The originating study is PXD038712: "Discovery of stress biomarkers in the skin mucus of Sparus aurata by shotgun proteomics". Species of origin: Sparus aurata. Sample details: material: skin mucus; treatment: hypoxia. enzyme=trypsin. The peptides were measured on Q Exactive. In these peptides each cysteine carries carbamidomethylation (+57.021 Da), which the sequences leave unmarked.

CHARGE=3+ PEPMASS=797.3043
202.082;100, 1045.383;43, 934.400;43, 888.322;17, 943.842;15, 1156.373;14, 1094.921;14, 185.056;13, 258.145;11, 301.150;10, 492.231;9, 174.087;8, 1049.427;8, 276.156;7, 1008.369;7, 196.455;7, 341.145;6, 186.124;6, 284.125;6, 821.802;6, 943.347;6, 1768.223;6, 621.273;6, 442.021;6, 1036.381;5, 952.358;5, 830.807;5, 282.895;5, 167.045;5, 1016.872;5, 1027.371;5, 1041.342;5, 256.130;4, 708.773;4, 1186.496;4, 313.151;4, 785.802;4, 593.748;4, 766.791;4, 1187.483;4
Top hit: SNVGEQDEDDDHDPSEESEEK
Posterior probability: 0.99
Chemical formula: C92H136N26O49
Calculated monoisotopic mass: 2388.8949 Da
Precursor error: -1.6 ppm
Explained intensity: 82%
Cleavages seen: 13 of 20
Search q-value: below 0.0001
Source protein: WD repeat-containing protein 81 (WDR81, A0A671TRS4)
Protein positions: 1287-1307
Observed mass: 2388.891 Da
Residues whose order the peaks leave open: S1-N2, E8-D9, P14-E16, S18-E19, E20-K21
Peak identities: {"a2": 174.09, "b2-NH3": 185.06, "b2": 202.08, "y2-H2O": 258.15, "y2": 276.16, "b3-NH3": 284.13, "b3": 301.15, "b4-NH3": 341.15, "y4": 492.23, "y10++": 593.75, "y5": 621.27, "y12++": 708.77, "y14-H2O++": 821.80, "y14++": 830.81, "y15++": 888.32, "y8": 934.40, "y16-H2O++": 943.35, "y16-NH3++": 943.84, "y16++": 952.36, "y17-NH3++": 1008.37, "y17++": 1016.87, "y18-H2O++": 1036.38, "y18++": 1045.38, "y9": 1049.43, "y19++": 1094.92, "y10": 1186.50}